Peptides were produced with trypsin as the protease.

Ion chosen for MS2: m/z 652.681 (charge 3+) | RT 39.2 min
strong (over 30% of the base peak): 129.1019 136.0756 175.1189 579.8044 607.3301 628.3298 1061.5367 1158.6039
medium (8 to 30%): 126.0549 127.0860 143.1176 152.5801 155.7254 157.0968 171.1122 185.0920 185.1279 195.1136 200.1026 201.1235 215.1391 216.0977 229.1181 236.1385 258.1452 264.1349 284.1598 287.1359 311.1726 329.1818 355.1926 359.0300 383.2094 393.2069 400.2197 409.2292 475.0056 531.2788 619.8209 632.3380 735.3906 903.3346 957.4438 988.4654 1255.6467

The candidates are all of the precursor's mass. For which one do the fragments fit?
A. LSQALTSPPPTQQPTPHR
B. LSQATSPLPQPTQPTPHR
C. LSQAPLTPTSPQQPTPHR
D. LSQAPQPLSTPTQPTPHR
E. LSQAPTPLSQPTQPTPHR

A; LSQALTSPPPTQQPTPHR.

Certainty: very high
What each peak is: y_1 (175.1189), y_3 (409.2292), y_5 (607.3301), y_6 (735.3906), y_9 (1061.5367), y_9^2 (531.2788), y_10 (1158.6039), y_10^2 (579.8044), y_11 (1255.6467), y_11^2 (628.3298), b_2 (201.1235), b_3 (329.1818), b_4 (400.2197), y_11-17^2 (619.8209), b_3-18 (311.1726), int. SP-28 (157.0968), int. SP (185.0920), int. AL (185.1279), int. PP (195.1136), int. QA (200.1026), int. LT (215.1391), int. SQ (216.0977), int. SQA (287.1359)